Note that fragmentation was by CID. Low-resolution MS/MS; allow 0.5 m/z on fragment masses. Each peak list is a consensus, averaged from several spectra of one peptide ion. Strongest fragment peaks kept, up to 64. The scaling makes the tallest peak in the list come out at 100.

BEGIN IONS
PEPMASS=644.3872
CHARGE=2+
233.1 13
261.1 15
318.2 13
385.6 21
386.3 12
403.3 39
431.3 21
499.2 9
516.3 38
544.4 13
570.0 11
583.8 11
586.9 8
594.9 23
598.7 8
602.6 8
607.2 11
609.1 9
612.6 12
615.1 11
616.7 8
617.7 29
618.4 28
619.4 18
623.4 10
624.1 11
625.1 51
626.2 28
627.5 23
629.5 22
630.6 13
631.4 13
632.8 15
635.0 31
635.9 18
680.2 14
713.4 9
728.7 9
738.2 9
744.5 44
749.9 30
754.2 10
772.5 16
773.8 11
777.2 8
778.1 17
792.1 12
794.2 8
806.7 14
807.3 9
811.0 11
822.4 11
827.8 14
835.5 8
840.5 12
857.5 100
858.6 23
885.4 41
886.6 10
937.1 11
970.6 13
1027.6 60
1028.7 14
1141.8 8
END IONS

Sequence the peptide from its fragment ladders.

With a charge of 2+, the precursor at m/z 644.3872 amounts to 1286.760 Da as a neutral molecule.

The y series is read from the C-terminus and starts from water plus a proton (19.018):
y? 403.3: +384.3 = a gap (residues unknown)
y? 516.3: +113.0 = L/I
y? 629.5: +113.2 = L/I
y? 744.5: +115.0 = D
y? 857.5: +113.0 = L/I
y? 970.6: +113.1 = L/I
y? 1027.6: +57.0 = G
Step from the final y ion to the whole peptide (MH+): 260.2 = a mass that would fit E + M, or F + L/I, or L/I + M(+15.99), or P + Y

b series, N-terminal residue first, counted from a proton (1.007):
b2 261.1: +260.1 = a mass that would fit E + M, or F + L/I, or L/I + M(+15.99), or P + Y
b3 318.2: +57.1 = G
b4 431.3: +113.1 = L/I
b5 544.4: +113.1 = L/I
b7 772.5: +228.1 = a mass that would fit D + L/I, or E + V, or M + P, or N + N
b? 1141.8: +369.3 = a gap (residues unknown)
Difference between MH+ less water and the last b ion: 128.0 = K/Q

b 1141.8 plus y 403.3 differs from the neutral mass plus two protons by 256.3 = possibly K/Q + K/Q

These singly charged ions give only part of the sequence: <gap 260.1>GLLDLL<gap 256.3>(K/Q). Each L may be isoleucine.

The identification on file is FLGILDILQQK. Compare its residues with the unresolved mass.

FL accounts for the 260.1 gap (calc. 260.152).
QQ accounts for the 256.3 gap (calc. 256.117).
The whole peptide comes to 1286.760 Da, against 1286.760 measured.

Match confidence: near certain, 99%
Ions assigned: 403.3 -> y3, 516.3 -> y4, 629.5 -> y5, 744.5 -> y6, 857.5 -> y7, 970.6 -> y8, 1027.6 -> y9, 261.1 -> b2, 318.2 -> b3, 431.3 -> b4, 544.4 -> b5, 772.5 -> b7, 1141.8 -> b10, 840.5 -> y7-NH3, 233.1 -> a2, 635.0 -> p-H2O^2, 858.6 -> y7 M+1, 1028.7 -> y9 M+1